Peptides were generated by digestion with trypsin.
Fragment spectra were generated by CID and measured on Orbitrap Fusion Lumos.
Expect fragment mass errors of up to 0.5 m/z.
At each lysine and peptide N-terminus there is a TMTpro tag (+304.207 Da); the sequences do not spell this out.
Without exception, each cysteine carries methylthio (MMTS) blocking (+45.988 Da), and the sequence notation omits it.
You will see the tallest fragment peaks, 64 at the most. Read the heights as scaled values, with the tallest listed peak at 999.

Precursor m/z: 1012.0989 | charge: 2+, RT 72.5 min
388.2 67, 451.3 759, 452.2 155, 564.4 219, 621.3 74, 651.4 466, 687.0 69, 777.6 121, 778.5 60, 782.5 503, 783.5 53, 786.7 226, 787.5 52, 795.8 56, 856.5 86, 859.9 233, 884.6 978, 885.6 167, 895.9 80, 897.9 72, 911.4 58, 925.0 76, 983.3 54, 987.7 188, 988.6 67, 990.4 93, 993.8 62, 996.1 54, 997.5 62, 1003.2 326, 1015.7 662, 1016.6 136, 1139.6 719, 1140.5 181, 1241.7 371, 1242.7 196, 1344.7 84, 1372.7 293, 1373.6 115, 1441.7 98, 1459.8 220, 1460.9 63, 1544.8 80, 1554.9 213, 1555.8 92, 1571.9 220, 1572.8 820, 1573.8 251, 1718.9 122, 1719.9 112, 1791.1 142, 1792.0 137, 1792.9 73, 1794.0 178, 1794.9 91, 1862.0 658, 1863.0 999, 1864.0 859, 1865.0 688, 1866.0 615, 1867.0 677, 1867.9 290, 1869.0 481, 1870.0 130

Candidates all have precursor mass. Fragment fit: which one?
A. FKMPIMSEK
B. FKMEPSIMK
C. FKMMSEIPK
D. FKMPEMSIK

Option: D; peptide: FKMPEMSIK. Count the b and y ions that match: 9 for A, 12 for B, 8 for C and 16 for D.

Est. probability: 0.99
Assigned peaks:
b2: 884.6
b8: 1572.8
y1: 451.3
y7: 1139.6
b3: 1015.7
y4: 782.5
y3: 651.4
b5: 1241.7
precursor-H2O^2+: 1003.2
b6: 1372.7
b8 M+1: 1573.8
b7: 1459.8
y8: 1571.9
y2: 564.4
b8-H2O or y8-NH3: 1554.9
b5 M+1: 1242.7
a3: 987.7
y7 M+1: 1140.5
b2 M+1: 885.6
b1: 452.2
b3 M+1: 1016.6
y8-H2O^2+: 777.6
b6 M+1: 1373.6
b7-H2O: 1441.7
y6-H2O: 990.4
a2: 856.5
a6: 1344.7
a8: 1544.8
b5^2+: 621.3
b6^2+: 687.0
b7 M+1: 1460.9
b3-H2O: 997.5
y5: 911.4
y4 M+1: 783.5